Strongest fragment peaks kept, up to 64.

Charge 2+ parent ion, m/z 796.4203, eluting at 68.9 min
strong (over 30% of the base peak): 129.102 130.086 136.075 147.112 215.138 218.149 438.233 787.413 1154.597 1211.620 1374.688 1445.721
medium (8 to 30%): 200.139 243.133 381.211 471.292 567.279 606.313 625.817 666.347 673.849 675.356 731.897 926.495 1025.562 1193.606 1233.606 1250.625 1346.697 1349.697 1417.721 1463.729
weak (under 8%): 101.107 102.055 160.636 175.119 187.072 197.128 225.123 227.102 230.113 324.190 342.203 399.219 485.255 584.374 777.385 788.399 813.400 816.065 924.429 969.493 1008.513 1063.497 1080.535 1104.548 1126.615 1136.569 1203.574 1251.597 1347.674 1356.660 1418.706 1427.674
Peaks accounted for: 101.107 imm K | 102.055 a1+ | 129.102 y1-H2O+ | 130.086 y1-NH3+ | 136.075 imm Y | 147.112 y1+ | 187.072 EG internal | 200.139 y2-H2O+ | 215.138 a2+ | 218.149 y2+ | 225.123 b2-H2O+ | 243.133 b2+ | 324.190 b3-H2O+ | 342.203 b3+ | 381.211 y3+ | 399.219 b4+ | 438.233 y4+ | 567.279 y5+ | 606.313 b11++ | 625.817 y11++ | 666.347 y6+ | 675.356 y12++ | 731.897 y13++ | 777.385 y7-H2O+ | 787.413 p-H2O++ | 924.429 y8+ | 926.495 b8+ | 1025.562 b9+ | 1063.497 y9-NH3+ | 1080.535 y9+ | 1154.597 b10+ | 1193.606 y10+ | 1211.620 b11+ | 1233.606 y11-NH3+ | 1250.625 y11+ | 1346.697 a12+ | 1349.697 y12+ | 1356.660 b12-H2O+ | 1374.688 b12+ | 1417.721 a13+ | 1445.721 b13+
Plausible peptides:
* EIVGLREEVEGYAK, probability 99%
Molecular formula: C70H114N18O24
Theoretical neutral mass: 1590.8253 Da
Precursor mass error: +0.4 ppm
Explained intensity: 88%
Bonds covered: 12 of 13
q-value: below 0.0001
Source protein: Serine hydroxymethyltransferase (AXG93_3384s1220, A0A176WEH5)

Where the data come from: Source organism: Marchantia polymorpha. Experimental condition: run type: fraction series; material: thallus with rhizoids; pooled conditions: Tak-1, Tak-2, Mpfer-1, Mpmri-1; extract: strong cation exchange fractionation; fraction: SCX fraction 8. Proteolytic enzyme: trypsin. The mass spectrometer used was Q Exactive Plus, with HCD as the fragmentation method.